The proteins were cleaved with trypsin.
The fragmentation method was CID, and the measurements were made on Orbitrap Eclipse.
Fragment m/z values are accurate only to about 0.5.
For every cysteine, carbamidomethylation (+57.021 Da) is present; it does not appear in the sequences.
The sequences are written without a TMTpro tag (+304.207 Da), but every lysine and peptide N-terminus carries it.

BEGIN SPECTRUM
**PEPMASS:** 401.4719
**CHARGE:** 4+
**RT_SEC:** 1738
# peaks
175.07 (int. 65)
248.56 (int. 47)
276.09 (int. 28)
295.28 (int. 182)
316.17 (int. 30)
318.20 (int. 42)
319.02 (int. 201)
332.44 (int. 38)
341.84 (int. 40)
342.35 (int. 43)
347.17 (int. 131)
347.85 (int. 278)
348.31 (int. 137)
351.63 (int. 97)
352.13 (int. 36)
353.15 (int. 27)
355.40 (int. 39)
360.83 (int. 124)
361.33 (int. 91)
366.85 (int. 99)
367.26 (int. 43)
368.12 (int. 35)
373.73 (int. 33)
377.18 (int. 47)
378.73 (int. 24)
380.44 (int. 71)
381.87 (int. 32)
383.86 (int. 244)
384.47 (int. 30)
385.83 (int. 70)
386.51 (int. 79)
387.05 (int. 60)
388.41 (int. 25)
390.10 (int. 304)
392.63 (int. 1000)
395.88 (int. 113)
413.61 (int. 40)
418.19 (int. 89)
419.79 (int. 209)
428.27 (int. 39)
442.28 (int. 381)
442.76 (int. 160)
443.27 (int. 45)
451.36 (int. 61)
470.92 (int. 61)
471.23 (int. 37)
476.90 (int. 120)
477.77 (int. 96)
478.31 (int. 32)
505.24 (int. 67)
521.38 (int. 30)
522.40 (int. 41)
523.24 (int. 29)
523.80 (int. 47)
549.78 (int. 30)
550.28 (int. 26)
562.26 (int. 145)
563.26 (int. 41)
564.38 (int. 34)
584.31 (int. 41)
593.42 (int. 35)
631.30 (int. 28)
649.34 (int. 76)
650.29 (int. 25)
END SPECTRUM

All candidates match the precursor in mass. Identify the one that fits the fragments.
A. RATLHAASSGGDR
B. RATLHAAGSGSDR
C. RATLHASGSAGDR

Result: C, RATLHASGSAGDR. b and y ion matches: 13 for A, 15 for B and 21 for C.

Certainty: 0.99
Matched peaks:
442.28  b5(2+)
419.79  b10(3+)
319.02  b6(3+)
562.26  y6
347.17  y3
360.83  y8(2+)
476.90  y10-18(2+) or b12(3+)
351.63  y8-18(2+)
418.19  y4
649.34  y7
505.24  y5
175.07  y1
563.26  y6 13C
650.29  y7 13C